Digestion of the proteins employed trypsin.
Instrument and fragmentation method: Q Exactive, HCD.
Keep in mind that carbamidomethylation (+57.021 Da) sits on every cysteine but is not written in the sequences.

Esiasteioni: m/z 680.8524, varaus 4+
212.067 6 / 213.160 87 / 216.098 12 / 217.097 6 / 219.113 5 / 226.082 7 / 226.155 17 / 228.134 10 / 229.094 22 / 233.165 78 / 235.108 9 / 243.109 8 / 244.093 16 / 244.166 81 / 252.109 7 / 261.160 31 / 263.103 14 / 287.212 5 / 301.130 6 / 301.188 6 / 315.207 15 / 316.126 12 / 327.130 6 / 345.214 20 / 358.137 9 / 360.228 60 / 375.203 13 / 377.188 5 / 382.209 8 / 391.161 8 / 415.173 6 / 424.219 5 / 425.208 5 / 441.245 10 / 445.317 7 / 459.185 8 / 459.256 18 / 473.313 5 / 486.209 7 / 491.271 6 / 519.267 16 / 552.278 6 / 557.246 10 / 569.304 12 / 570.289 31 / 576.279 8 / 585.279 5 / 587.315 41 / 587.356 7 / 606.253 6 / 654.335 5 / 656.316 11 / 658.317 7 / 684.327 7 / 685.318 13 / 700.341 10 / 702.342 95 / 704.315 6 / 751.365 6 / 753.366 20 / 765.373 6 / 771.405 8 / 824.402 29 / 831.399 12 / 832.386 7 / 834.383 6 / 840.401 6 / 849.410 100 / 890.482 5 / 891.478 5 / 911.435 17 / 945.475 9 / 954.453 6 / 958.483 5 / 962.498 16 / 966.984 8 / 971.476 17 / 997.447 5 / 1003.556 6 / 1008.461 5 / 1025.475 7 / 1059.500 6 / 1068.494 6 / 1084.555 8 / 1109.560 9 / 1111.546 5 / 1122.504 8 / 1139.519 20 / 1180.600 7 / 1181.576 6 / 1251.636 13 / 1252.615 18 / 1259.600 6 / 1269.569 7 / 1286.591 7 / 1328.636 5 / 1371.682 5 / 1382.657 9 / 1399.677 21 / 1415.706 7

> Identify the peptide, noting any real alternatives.
  VIFINNSPAVNHYAAFLFDQNTPK | 99%

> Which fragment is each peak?
b(2) = 213.160 | int(NT) = 216.098 | int(AF) = 219.113 | y(2)-H2O = 226.155 | int(IN) = 228.134 | int(NN) = 229.094 | int(IF-CO) = 233.165 | int(YA) = 235.108 | int(QN) = 243.109 | int(DQ) = 244.093 | y(2) = 244.166 | int(NH) = 252.109 | int(IF) = 261.160 | int(FD) = 263.103 | int(HY) = 301.130 | int(NNS) = 316.126 | y(3) = 345.214 | int(DQN) = 358.137 | b(3) = 360.228 | int(FIN) = 375.203 | int(PAVN) = 382.209 | int(FDQ) = 391.161 | int(NHY) = 415.173 | y(7)++ = 425.208 | y(4)-H2O = 441.245 | a(4) = 445.317 | int(DQNT) = 459.185 | y(4) = 459.256 | b(4) = 473.313 | int(NHYA) = 486.209 | int(PAVNH) = 519.267 | y(5)-H2O = 569.304 | y(5)-NH3 = 570.289 | y(5) = 587.315 | b(5) = 587.356 | y(6)-H2O = 684.327 | y(6)-NH3 = 685.318 | y(6) = 702.342 | b(7)-NH3 = 771.405 | y(14)-H2O++ = 824.402 | y(7)-H2O = 831.399 | y(7)-NH3 = 832.386 | y(7) = 849.410 | y(8)-NH3 = 945.475 | y(8) = 962.498 | y(17)++ = 966.984 | y(9) = 1109.560 | y(10) = 1180.600 | y(11) = 1251.636

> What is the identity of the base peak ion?
At m/z 849.410 the ion is y(7), which denotes the last 7 residues (FDQNTPK), charge 1+.

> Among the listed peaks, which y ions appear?
y2, y3, y4, y5, y6, y7, y8, y9, y10, y11 and y17.

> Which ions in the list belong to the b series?
b2, b3, b4 and b5.

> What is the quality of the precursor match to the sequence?
Using the theoretical m/z of 680.8512, one obtains an error of +1.7 ppm.